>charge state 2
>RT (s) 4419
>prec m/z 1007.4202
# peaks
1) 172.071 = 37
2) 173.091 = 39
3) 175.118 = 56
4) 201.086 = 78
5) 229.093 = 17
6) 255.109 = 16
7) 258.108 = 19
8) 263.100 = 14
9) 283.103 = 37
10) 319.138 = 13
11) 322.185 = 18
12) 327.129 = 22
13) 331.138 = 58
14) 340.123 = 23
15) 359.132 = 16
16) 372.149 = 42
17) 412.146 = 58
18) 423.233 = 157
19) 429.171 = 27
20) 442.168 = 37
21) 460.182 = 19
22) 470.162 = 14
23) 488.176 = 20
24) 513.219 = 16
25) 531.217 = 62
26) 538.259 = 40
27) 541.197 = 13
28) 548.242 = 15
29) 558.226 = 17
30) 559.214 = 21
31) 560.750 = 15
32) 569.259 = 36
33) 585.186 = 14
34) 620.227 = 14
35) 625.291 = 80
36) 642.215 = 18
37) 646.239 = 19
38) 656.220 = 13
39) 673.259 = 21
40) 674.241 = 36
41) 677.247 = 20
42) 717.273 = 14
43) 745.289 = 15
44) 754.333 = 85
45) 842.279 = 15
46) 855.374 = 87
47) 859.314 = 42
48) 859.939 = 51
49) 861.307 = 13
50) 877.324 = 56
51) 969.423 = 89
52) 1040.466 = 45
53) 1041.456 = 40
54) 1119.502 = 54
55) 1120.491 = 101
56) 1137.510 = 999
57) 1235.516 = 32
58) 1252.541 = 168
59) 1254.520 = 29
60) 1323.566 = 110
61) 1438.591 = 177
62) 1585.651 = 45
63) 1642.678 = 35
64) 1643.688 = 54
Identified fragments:
y1 +R 175.118
y2 +F 322.185
y3 +T 423.233
y4 +D 538.259
y5 +S 625.291
y6 +E 754.333
y7 +T 855.374
y8 +N 969.423
y9 +A 1040.466
y10 +P 1137.510
y10++ 569.259
y11 +D 1252.541
y12 +A 1323.566
y13 +D 1438.591
y14 +F 1585.651
y15 +G 1642.678
b2 +AE 201.086
b3 +G 258.108
b4 +N 372.149
b5 +G 429.171
b9 877.324
y10-H2O 1119.502
y10-NH3 1120.491
y10-NH3++ 560.750
y11-NH3 1235.516
b5-NH3 412.146
b6-H2O 558.226
b6-NH3 559.214
b7-H2O 673.259
b7-NH3 674.241
b9-H2O 859.314
a2 173.091
int. GN 172.071
int. GNG 229.093
int. FD 263.100
int. NGF 319.138
y15 isotope 1643.688
Candidates:
* AEGNGFDADPANTESDTFR, firm, 99%
Mods: none
Molecular formula: C83H120N24O35
Monoisotopic mass: 2012.8348 Da
Matched intensity: 82%
Bonds covered: 17 of 18
Measured neutral mass: 2012.826 Da
Residues the ladder does not order: A1-E2

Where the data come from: Protein cleavage by trypsin. Data were collected on Q Exactive.